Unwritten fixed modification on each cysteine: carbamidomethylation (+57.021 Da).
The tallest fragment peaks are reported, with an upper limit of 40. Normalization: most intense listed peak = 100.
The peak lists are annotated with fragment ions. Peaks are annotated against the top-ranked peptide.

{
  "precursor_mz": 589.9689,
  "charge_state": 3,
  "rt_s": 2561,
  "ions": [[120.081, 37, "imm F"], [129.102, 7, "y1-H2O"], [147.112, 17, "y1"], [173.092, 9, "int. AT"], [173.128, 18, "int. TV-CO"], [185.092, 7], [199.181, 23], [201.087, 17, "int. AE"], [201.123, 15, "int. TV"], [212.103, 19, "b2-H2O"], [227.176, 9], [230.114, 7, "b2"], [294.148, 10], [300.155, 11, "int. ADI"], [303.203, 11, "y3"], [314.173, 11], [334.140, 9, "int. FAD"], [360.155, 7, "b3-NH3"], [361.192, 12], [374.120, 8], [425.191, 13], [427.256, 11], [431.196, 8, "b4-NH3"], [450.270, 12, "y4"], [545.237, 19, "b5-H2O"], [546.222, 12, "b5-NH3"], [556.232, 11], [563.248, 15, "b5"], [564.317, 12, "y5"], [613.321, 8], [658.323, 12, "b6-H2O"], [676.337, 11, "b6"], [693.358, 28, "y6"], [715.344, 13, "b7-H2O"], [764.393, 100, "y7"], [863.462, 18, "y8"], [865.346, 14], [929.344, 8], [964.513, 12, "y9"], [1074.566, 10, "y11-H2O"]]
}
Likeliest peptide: QTFADIGATVAENFGVK 99%
PTMs: none; Molecular formula: C79H122N20O26; Matched intensity: 76%; Bond coverage: 11 of 16; Precursor neutral mass: 1766.885 Da

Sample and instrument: The sample was digested using trypsin. The spectra come from Q Exactive HF, and fragmentation was by HCD.